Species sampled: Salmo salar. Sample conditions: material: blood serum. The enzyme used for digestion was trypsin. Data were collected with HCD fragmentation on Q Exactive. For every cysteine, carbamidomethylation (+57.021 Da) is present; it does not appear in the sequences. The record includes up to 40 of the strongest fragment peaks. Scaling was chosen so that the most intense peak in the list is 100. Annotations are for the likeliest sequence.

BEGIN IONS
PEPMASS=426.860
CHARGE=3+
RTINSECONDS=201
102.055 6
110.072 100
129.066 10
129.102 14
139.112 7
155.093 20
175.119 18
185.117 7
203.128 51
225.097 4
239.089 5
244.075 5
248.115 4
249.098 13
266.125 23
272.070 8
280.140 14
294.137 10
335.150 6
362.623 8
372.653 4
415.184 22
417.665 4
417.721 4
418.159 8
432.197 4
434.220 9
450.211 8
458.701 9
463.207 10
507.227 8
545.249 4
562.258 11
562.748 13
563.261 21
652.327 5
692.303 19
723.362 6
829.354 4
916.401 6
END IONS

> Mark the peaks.
102.055 = imm. E, 110.072 = imm. H, 175.119 = y1, 225.097 = internal SH, 248.115 = b2-H2O, 249.098 = b2-NH3, 266.125 = b2, 294.137 = b5++, 415.184 = y6++, 432.197 = b4-H2O, 434.220 = y3, 450.211 = b4, 458.701 = y7++, 507.227 = y8++, 545.249 = y4-H2O, 562.748 = y9-NH3++, 563.261 = y4, 692.303 = y5, 829.354 = y6, 916.401 = y7

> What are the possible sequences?
HQPSHEECVR
Confidence: 99%